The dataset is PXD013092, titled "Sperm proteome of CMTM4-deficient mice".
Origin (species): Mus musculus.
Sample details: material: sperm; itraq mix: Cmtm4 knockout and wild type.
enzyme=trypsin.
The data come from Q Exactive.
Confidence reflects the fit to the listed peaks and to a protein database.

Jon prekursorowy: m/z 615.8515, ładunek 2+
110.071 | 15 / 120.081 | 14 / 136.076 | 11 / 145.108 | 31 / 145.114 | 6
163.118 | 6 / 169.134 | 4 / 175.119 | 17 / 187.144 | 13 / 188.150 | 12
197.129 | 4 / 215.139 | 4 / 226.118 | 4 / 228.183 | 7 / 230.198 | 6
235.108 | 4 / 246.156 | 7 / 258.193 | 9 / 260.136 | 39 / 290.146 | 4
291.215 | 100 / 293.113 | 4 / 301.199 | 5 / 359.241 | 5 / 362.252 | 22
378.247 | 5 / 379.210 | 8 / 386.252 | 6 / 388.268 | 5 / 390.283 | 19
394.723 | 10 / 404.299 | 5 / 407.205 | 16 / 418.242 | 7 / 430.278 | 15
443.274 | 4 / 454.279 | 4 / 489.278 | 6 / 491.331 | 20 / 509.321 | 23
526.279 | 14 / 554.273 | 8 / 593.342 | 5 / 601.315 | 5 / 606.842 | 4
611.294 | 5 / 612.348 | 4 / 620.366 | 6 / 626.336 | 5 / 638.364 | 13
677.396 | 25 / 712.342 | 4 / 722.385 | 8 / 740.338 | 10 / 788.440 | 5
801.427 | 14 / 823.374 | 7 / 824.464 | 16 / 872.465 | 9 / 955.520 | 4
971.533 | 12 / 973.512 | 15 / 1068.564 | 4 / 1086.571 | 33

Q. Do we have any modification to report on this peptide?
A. Yes, this peptide carries an iTRAQ 4-plex tag on the N-terminus and an iTRAQ 4-plex tag on K8.

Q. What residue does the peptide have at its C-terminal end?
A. Lysine, K.

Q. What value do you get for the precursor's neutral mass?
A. Neutral mass: 1229.688 Da; formula: (m/z − 1.00728) × 2.

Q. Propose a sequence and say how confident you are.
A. (itraq4)-LTAYEFAK(itraq4)
How sure: 0.99

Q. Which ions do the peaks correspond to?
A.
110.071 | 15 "unassigned" / 120.081 | 14 "imm. F" / 136.076 | 11 "imm. Y" / 145.108 | 31 "whole tag" / 145.114 | 6 "unassigned"
163.118 | 6 "unassigned" / 169.134 | 4 "unassigned" / 175.119 | 17 "unassigned" / 187.144 | 13 "unassigned" / 188.150 | 12 "unassigned"
197.129 | 4 "unassigned" / 215.139 | 4 "unassigned" / 226.118 | 4 "unassigned" / 228.183 | 7 "unassigned" / 230.198 | 6 "a(1)"
235.108 | 4 "unassigned" / 246.156 | 7 "unassigned" / 258.193 | 9 "b(1)" / 260.136 | 39 "unassigned" / 290.146 | 4 "unassigned"
291.215 | 100 "y(1)" / 293.113 | 4 "unassigned" / 301.199 | 5 "unassigned" / 359.241 | 5 "b(2)" / 362.252 | 22 "y(2)"
378.247 | 5 "unassigned" / 379.210 | 8 "unassigned" / 386.252 | 6 "unassigned" / 388.268 | 5 "unassigned" / 390.283 | 19 "unassigned"
394.723 | 10 "unassigned" / 404.299 | 5 "unassigned" / 407.205 | 16 "unassigned" / 418.242 | 7 "unassigned" / 430.278 | 15 "b(3)"
443.274 | 4 "unassigned" / 454.279 | 4 "unassigned" / 489.278 | 6 "unassigned" / 491.331 | 20 "unassigned" / 509.321 | 23 "y(3)"
526.279 | 14 "unassigned" / 554.273 | 8 "unassigned" / 593.342 | 5 "b(4)" / 601.315 | 5 "unassigned" / 606.842 | 4 "precursor-H2O++"
611.294 | 5 "unassigned" / 612.348 | 4 "unassigned" / 620.366 | 6 "unassigned" / 626.336 | 5 "unassigned" / 638.364 | 13 "y(4)"
677.396 | 25 "unassigned" / 712.342 | 4 "unassigned" / 722.385 | 8 "b(5)" / 740.338 | 10 "unassigned" / 788.440 | 5 "unassigned"
801.427 | 14 "y(5)" / 823.374 | 7 "unassigned" / 824.464 | 16 "unassigned" / 872.465 | 9 "y(6)" / 955.520 | 4 "unassigned"
971.533 | 12 "unassigned" / 973.512 | 15 "y(7)" / 1068.564 | 4 "unassigned" / 1086.571 | 33 "unassigned"

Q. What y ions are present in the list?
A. y1, y2, y3, y4, y5, y6 and y7.

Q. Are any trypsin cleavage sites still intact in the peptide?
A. Count: 0.

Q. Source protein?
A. 17-beta-hydroxysteroid dehydrogenase 13 (Hsd17b13, Q8VCR2), residues 51 to 58 (not unique: other genes encoding it, 1).